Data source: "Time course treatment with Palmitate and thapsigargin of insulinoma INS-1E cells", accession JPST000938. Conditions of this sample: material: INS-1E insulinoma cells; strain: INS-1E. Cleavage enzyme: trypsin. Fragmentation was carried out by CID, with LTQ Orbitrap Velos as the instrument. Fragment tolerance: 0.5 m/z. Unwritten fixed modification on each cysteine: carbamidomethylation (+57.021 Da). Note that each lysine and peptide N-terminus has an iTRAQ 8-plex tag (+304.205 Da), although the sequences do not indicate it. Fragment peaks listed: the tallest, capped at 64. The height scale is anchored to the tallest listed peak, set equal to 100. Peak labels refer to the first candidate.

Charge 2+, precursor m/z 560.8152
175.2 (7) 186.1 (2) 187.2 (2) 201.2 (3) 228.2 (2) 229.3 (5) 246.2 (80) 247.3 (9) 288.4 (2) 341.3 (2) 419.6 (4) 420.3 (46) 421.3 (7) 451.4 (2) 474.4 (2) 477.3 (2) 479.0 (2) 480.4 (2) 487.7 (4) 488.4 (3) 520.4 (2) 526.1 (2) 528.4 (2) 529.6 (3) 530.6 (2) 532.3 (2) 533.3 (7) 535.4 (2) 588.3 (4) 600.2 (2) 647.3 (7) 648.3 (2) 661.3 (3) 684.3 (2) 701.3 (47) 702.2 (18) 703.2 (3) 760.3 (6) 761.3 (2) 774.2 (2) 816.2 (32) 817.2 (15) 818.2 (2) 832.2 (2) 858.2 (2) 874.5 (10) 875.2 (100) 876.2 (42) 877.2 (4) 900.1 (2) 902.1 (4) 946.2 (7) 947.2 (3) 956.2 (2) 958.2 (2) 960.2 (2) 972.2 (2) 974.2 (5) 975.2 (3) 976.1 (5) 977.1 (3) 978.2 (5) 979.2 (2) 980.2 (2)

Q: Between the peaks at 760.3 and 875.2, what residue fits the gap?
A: A difference of 114.9 is observed; it matches aspartate (D), residue mass 115.0.

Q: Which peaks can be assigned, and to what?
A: 175.2 = y1, 246.2 = y2, 420.3 = b1, 421.3 = b1 M+1, 533.3 = b2, 588.3 = y5, 647.3 = b3, 648.3 = b3 M+1, 701.3 = y6, 702.2 = y6 M+1, 760.3 = b4, 761.3 = b4 M+1, 875.2 = b5, 876.2 = b5 M+1

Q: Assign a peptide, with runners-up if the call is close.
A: {"DLNIDAR": 0.99}

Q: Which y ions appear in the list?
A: y1, y2, y5 and y6.

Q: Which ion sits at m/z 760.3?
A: At m/z 760.3: b4, corresponding to the first 4 residues (DLNI), charge 1+.

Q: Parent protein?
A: WD repeat-containing protein 81 (Wdr81, D4A929, Rattus norvegicus), residues 37 to 43.

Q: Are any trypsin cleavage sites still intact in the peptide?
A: The peptide contains none.